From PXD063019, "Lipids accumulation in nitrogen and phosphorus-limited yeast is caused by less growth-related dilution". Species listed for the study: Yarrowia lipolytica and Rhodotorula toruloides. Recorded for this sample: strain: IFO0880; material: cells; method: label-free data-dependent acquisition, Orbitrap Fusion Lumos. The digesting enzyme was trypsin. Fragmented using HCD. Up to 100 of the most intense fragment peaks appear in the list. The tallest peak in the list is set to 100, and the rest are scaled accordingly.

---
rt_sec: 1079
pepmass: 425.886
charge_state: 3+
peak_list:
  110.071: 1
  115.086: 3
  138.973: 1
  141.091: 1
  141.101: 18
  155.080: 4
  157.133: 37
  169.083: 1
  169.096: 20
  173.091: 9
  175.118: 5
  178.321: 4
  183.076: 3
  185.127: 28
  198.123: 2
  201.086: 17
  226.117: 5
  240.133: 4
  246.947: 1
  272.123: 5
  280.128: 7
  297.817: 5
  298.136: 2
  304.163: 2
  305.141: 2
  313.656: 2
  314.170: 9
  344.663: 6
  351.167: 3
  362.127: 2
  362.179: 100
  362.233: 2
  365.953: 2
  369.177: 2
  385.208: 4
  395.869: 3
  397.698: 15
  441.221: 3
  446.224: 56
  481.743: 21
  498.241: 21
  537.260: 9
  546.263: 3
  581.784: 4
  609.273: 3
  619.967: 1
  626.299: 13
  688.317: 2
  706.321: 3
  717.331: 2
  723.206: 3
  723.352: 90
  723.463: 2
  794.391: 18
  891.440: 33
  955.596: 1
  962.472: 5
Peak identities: y1 +R at 175.118; y2 +E at 304.163; y3 +H at 441.221; y4 +G at 498.241; y5 +Q at 626.299; y5^2 at 313.656; y6 +P at 723.352; y6^2 at 362.179; y7 +A at 794.391; y7^2 at 397.698; y8 +P at 891.440; y8^2 at 446.224; y9 +A at 962.472; y9^2 at 481.743; y10^2 +E at 546.263; y11^2 +A at 581.784; b2 +LA at 185.127; b3 +E at 314.170; b4 +A at 385.208; y5-17 at 609.273; y5-17^2 at 305.141; y6-17 at 706.321; y10-18^2 at 537.260; a2 at 157.133; internal AP-28 at 141.101; internal AP at 169.096; internal AE-28 at 173.091; internal AE-18 at 183.076; internal PQ-28 at 198.123; internal AE at 201.086; internal PQ at 226.117; internal APA at 240.133; internal AEA at 272.123; internal AEAP at 369.177; immonium H at 110.071
Match: LAEAPAPQGHER
P(correct): 99%
Formula: C54H86N18O18 | Share of listed intensity explained: 90% | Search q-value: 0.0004 | Order not fixed by the main ion series: none